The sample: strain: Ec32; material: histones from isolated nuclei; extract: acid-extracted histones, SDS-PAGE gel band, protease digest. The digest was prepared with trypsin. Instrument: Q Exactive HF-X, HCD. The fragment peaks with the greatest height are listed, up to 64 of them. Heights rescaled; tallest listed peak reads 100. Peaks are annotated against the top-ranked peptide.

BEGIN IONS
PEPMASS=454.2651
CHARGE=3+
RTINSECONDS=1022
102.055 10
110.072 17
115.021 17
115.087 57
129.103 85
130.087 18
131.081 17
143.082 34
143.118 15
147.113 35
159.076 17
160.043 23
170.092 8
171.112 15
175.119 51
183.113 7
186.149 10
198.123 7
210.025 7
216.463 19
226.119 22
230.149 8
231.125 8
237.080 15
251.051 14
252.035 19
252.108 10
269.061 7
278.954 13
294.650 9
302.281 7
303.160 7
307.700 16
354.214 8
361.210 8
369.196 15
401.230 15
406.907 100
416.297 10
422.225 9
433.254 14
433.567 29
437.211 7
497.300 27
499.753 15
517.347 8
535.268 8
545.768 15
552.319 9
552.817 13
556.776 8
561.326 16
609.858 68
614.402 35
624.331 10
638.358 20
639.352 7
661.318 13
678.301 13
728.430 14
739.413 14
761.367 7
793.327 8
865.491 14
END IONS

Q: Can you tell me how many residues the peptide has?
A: The peptide has 12 residues.

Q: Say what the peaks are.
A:
imm. H: 110.072
a2: 115.087
b2: 143.082
y1: 175.119
y5²⁺: 307.700
int. PQK: 354.214
y10³⁺: 406.907
y3: 416.297
y7²⁺: 433.254
y8²⁺: 497.300
y4: 517.347
y9-H2O²⁺: 552.319
y9-NH3²⁺: 552.817
y9²⁺: 561.326
y10²⁺: 609.858
y5: 614.402
y6: 728.430
y7: 865.491

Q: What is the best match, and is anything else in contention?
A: AAPQKHNPTKLR - confident, 99%